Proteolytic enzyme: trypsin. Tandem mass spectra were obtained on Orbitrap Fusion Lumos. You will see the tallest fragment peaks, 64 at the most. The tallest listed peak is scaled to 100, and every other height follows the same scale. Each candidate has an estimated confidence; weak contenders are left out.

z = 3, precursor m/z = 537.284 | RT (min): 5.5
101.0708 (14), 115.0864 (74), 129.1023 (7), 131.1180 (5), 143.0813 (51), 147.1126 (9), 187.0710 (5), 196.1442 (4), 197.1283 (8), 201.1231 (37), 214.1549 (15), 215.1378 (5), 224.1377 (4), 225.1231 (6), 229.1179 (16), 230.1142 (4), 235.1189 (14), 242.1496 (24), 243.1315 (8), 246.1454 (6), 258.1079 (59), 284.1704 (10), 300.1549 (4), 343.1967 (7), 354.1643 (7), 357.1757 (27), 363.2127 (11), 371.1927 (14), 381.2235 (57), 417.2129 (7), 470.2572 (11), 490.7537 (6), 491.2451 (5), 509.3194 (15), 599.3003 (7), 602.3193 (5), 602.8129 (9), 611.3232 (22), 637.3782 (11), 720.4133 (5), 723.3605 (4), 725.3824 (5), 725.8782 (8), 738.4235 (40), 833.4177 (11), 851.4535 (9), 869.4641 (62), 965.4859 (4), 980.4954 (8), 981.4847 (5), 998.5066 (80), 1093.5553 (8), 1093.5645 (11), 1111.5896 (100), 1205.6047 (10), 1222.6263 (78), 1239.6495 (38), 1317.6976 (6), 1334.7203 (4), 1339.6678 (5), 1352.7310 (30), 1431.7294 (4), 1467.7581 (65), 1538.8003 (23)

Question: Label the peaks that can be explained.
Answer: 101.07 = immonium Q | 115.09 = a2 | 129.10 = y1-H2O | 143.08 = b2 | 147.11 = y1 | 187.07 = internal-AD | 201.12 = internal-DL-CO | 214.15 = internal-LQ-CO | 215.14 = internal-LE-CO | 225.12 = internal-LE-H2O | 229.12 = internal-DL | 230.11 = a3 | 235.12 = internal-PH | 242.15 = internal-LQ | 243.13 = internal-LE | 258.11 = b3 | 284.17 = y2 | 300.15 = internal-ADL | 343.20 = a4 | 357.18 = internal-DLQ | 363.21 = y3-H2O | 371.19 = b4 | 381.22 = y3 | 470.26 = internal-DLQL | 490.75 = y8-H2O++ | 491.25 = y8-NH3++ | 509.32 = y4 | 611.32 = y10-H2O++ | 637.38 = y5 | 720.41 = y6-H2O | 723.36 = b7-H2O | 725.38 = y12-H2O++ | 725.88 = y12-H2O++ M+1 | 738.42 = y6 | 851.45 = y7-H2O | 869.46 = y7 | 980.50 = y8-H2O | 981.48 = y8-NH3 | 998.51 = y8 | 1111.59 = y9 | 1222.63 = y10-NH3 | 1239.65 = y10 | 1334.72 = y11-H2O | 1352.73 = y11 | 1467.76 = y12 | 1538.80 = y13

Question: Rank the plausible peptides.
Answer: AADLQLEMTQKPHK (confidence 99%)

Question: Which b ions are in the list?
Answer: b2, b3 and b4.